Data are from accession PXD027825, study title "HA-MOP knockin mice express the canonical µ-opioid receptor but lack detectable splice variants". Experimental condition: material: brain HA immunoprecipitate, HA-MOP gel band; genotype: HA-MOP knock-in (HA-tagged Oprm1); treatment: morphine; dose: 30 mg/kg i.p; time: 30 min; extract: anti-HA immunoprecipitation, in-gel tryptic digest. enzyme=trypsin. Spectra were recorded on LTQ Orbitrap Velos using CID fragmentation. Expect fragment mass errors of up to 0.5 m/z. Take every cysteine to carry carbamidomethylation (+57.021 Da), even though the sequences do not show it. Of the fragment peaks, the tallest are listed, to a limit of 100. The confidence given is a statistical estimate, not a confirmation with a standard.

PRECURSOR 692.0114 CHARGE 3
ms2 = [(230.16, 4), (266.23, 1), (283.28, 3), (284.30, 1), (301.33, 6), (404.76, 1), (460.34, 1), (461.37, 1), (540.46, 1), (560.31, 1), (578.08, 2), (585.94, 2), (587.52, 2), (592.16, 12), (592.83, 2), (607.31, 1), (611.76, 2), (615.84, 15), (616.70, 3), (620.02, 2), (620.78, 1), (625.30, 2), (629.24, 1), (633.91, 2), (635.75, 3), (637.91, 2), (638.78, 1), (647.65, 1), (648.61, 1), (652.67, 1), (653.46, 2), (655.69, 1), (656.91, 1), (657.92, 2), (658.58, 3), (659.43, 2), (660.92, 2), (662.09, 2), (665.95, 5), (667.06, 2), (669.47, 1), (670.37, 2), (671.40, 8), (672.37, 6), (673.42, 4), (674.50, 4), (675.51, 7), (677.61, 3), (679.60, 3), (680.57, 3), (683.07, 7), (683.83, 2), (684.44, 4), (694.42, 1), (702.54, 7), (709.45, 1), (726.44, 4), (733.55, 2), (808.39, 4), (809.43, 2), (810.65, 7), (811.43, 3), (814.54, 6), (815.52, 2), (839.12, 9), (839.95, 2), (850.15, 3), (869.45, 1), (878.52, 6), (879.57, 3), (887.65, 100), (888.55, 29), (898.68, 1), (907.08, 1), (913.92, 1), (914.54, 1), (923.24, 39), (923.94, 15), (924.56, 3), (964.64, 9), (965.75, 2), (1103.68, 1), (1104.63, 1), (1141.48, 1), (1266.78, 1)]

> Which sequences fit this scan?
  TKAPGPGPEGSSSLHPNPTDK, 99%

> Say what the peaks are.
230.16 is b2 | 283.28 is b3-H2O | 301.33 is b3 | 592.16 is y11++ or y18+++ | 615.84 is y19+++ | 633.91 is b14++ | 671.40 is y6 | 702.54 is b15++ | 808.39 is y7 | 809.43 is y7 M+1 | 810.65 is y16++ | 839.12 is y17++ | 887.65 is y18++ | 923.24 is y19++ | 964.64 is b20++

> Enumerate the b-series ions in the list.
b2, b3, b14, b15 and b20.

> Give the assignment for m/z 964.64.
You are looking at b20++ at m/z 964.64, which corresponds to the first 20 residues (TKAPGPGPEGSSSLHPNPTD), charge 2+.